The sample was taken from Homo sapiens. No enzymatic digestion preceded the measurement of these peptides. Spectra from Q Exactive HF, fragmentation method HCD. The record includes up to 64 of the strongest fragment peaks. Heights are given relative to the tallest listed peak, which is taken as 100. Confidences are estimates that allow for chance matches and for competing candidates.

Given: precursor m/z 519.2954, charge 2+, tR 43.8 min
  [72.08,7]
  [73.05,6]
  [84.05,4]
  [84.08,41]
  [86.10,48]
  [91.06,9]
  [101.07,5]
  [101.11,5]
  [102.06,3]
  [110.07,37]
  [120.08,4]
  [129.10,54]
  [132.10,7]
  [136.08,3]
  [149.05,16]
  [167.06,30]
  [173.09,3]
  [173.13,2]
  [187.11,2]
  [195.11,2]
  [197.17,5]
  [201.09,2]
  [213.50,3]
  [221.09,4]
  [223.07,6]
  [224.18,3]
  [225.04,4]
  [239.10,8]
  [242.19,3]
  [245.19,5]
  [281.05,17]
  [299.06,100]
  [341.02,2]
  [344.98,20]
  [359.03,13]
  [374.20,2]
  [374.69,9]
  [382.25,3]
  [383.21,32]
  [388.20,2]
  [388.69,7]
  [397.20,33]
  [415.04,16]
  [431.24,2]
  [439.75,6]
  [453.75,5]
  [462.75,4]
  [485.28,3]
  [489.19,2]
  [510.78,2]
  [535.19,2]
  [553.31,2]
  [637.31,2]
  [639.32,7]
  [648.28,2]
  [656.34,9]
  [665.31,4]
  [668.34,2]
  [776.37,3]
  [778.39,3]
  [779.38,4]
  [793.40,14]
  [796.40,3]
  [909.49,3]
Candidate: KLQDGNHLL (99%)
Molecular formula: C45H76N14O14 | Calculated monoisotopic mass: 1036.5665 Da | Bonds covered: 7 of 8 | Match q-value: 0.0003 | From protein: Glutathione S-transferase A4 (GSTA4, O15217) | Protein positions: 43-51 | Organism: Homo sapiens | Observed mass: 1036.576 Da | Order not fixed by the main ion series: G5-N6
Annotation: 132.10 -> y1; 245.19 -> y2; 382.25 -> y3; 553.31 -> y5; 668.34 -> y6; 796.40 -> y7; 909.49 -> y8; 242.19 -> b2; 485.28 -> b4; 656.34 -> b6; 793.40 -> b7; 397.20 -> b7²⁺; 453.75 -> b8²⁺; 778.39 -> y7-H2O; 779.38 -> y7-NH3; 224.18 -> b2-H2O; 639.32 -> b6-NH3; 776.37 -> b7-NH3; 388.20 -> b7-H2O²⁺; 388.69 -> b7-NH3²⁺; 101.11 -> a1; 510.78 -> parent-NH3²⁺; 84.05 -> imm Q-NH3; 84.08 -> imm K-NH3; 86.10 -> imm L/I; 101.07 -> imm Q; 110.07 -> imm H